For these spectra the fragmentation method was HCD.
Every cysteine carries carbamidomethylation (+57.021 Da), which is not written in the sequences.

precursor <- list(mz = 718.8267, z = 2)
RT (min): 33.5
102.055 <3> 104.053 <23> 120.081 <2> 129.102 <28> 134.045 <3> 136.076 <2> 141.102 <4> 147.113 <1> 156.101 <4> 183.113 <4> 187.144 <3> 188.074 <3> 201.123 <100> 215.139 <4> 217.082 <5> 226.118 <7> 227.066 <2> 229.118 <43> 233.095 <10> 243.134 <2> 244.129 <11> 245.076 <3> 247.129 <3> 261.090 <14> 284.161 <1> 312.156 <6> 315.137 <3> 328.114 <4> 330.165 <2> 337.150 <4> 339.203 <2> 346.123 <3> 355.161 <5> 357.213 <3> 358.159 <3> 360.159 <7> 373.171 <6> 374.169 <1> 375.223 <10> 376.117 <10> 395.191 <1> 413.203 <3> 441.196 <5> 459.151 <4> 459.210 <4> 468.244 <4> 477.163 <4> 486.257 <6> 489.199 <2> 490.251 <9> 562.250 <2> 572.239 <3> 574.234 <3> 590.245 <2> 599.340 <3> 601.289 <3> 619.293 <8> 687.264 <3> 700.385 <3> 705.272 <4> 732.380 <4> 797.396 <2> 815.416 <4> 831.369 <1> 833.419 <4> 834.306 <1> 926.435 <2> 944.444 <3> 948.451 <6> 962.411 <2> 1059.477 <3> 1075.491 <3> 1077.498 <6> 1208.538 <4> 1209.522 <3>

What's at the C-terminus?
The residue is aspartate (D).

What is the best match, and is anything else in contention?
- DIMEDTIEDKLD	high, 99%

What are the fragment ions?
| m/z | ion |
|---|---|
| 102.055 | immonium E |
| 104.053 | immonium M |
| 134.045 | y1 |
| 187.144 | int TI-CO |
| 201.123 | a2 |
| 215.139 | int TI |
| 217.082 | int DT |
| 227.066 | int ED-H2O |
| 229.118 | b2 |
| 233.095 | int ME-CO |
| 243.134 | int IE |
| 244.129 | int DK |
| 245.076 | int ED |
| 247.129 | y2 |
| 261.090 | int ME |
| 312.156 | int DTI-H2O |
| 328.114 | int EDT-H2O |
| 330.165 | int DTI |
| 346.123 | int EDT |
| 355.161 | int EDK-H2O |
| 357.213 | y3-H2O |
| 358.159 | int IED |
| 360.159 | b3 |
| 373.171 | int EDK |
| 375.223 | y3 |
| 376.117 | int MED |
| 459.210 | int EDTI |
| 477.163 | int MEDT |
| 486.257 | int IEDK |
| 489.199 | b4 |
| 490.251 | y4 |
| 601.289 | y5-H2O |
| 619.293 | y5 |
| 687.264 | b6-H2O |
| 705.272 | b6 |
| 732.380 | y6 |
| 815.416 | y7-H2O |
| 833.419 | y7 |
| 948.451 | y8 |
| 1059.477 | y9-H2O |
| 1077.498 | y9 |
| 1208.538 | y10 |

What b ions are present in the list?
b2, b3, b4 and b6.

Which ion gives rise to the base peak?
The identity of the m/z 201.123 peak is a2: the first 2 residues (DI), charge 1+, minus CO.

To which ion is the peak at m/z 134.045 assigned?
The peak at m/z 134.045 belongs to y1, i.e. the last residue (D), charge 1+.